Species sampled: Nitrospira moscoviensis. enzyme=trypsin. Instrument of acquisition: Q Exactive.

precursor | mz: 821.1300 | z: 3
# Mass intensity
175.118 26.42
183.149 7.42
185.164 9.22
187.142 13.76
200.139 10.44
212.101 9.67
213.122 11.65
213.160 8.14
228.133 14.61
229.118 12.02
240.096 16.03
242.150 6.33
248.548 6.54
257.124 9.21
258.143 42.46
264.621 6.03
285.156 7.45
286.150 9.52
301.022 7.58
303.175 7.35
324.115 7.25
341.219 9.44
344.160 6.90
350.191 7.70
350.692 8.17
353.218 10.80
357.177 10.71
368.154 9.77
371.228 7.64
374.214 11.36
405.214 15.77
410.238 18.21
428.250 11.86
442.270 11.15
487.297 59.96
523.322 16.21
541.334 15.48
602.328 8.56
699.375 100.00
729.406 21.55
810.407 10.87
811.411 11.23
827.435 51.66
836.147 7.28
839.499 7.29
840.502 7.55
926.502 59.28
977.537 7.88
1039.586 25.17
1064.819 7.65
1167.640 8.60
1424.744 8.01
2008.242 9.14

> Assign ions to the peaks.
y(1) +R	175.118
y(2) +Q	303.175
y(3) +A	374.214
y(4) +L	487.297
y(5) +D	602.328
y(6) +P	699.375
y(6)²⁺	350.191
y(7) +Q	827.435
y(8) +V	926.502
y(9) +L	1039.586
y(10) +Q	1167.640
y(12) +EQ	1424.744
b(3) +SAV	258.143
b(4) +L	371.228
b(5) +G	428.250
b(6) +L	541.334
b(9) +LNA	839.499
y(2)-NH3	286.150
y(7)-NH3	810.407
y(7)-H2O²⁺	405.214
b(4)-H2O	353.218
b(5)-H2O	410.238
b(6)-H2O	523.322
int VL-CO	185.164
int LN-CO	200.139
int VL	213.160
int LN	228.133
int VE	229.118
int QL	242.150
int QQ	257.124
int NAV	285.156
int LLN	341.219
int VEQ	357.177
y(7)-NH3 iso1	811.411
b(9) iso1	840.502

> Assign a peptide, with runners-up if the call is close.
1) SAVLGLLNAVVEQQLVQPDLAQR	99%